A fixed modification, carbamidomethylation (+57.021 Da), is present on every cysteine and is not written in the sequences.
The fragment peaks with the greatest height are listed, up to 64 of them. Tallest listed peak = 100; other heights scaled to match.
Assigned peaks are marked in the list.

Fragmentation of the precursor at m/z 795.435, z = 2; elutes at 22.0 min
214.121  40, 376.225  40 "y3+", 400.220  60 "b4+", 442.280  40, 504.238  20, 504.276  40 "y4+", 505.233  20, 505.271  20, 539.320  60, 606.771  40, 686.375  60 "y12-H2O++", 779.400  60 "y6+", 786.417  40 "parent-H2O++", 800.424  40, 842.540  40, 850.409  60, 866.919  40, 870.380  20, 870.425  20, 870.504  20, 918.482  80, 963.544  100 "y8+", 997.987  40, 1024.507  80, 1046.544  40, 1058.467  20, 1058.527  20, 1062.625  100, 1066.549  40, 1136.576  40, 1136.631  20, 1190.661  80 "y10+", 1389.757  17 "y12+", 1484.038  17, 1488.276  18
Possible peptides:
1) VTQAQVLAQFQQTK, fairly confident
PTMs: none
Backbone bonds with an ion: 6 of 13
Neutral mass: 1588.855 Da
Residues whose order the peaks leave open: V1-T2, Q3-A4, Q5-V6, L7-A8, Q9-F10, Q12-K14

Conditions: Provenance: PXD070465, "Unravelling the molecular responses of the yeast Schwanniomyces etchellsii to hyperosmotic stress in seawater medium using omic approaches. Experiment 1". Recorded for this sample: organism: Schwanniomyces etchellsii; strain: CECT 11406; material: yeast cells. The peptides come from proteins digested with trypsin. Spectra were acquired on TripleTOF 6600+.